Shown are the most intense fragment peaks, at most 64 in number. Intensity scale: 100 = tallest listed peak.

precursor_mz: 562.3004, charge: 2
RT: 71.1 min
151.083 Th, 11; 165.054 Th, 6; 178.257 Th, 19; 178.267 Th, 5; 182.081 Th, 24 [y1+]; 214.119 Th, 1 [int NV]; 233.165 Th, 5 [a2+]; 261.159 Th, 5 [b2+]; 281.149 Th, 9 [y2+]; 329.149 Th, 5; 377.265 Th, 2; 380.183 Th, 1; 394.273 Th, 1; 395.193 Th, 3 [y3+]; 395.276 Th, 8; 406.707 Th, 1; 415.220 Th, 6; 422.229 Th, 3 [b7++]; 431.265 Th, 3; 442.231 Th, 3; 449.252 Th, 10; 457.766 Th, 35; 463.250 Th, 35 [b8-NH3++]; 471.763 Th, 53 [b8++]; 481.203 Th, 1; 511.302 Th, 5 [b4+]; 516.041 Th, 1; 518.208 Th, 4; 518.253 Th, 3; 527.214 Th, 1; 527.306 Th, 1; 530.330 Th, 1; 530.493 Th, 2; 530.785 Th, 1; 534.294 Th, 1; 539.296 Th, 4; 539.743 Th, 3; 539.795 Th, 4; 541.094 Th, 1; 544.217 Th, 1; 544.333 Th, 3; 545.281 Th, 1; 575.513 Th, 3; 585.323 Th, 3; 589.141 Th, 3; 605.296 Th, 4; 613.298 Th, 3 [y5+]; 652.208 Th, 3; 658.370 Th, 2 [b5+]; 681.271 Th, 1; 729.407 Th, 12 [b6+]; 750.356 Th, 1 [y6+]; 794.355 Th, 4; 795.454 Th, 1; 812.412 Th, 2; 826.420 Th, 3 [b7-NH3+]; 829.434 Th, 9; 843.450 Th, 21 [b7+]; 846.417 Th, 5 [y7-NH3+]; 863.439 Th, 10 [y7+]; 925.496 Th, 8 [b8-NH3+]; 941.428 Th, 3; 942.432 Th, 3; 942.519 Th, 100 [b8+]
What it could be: {"LFIHFANVY": 0.99}
Source protein: Store-operated calcium entry regulator STIMATE (STIMATE, Q86TL2)
Protein positions: 82-90
Neutral mass: 1122.586 Da
Stretches of unproven order: L1-F2

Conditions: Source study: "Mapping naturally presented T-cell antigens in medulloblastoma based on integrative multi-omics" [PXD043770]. The sample was obtained from Homo sapiens. No digest: the peptides were measured without adding a protease. Spectra from Orbitrap Fusion Lumos, fragmentation method CID.